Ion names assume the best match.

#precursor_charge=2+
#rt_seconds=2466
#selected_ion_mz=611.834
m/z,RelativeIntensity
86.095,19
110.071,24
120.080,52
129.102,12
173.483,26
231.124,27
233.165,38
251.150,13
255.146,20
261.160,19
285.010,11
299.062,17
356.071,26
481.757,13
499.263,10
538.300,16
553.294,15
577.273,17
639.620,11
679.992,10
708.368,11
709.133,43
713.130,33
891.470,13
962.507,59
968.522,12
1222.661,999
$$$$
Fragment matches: y2 +HV at 255.146, y7 at 891.470, y8 +A at 962.507, y8++ at 481.757, y9++ +L at 538.300, b2 +FL at 261.160, b8 at 968.522, b9++ +H at 553.294, a2 at 233.165, p at 1222.661, immonium L/I at 86.095, immonium H at 110.071, immonium F at 120.080
Proposed peptide: FLAEEKHLHV
Estimated probability: 99%
Modified residues: none; Elemental formula: C57H87N15O15; Explained intensity: 83%; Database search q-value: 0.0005; Source protein: Retinol dehydrogenase 11 (RDH11, Q8TC12); Residues: 114-123; Taxon: Homo sapiens; Precursor neutral mass: 1221.653 Da; Stretches of unproven order: E4-L8

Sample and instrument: This one is from Homo sapiens. Sample conditions: run type: fraction series; strain: SK-N-MC expressing HLA-A*02:01; material: cells; health: Ewing sarcoma; treatment: untreated; extract: HLA class I peptides (bb7.2 immunoprecipitation); fraction: 9. No digest: the peptides were measured without adding a protease. Acquisition was done on Orbitrap Fusion.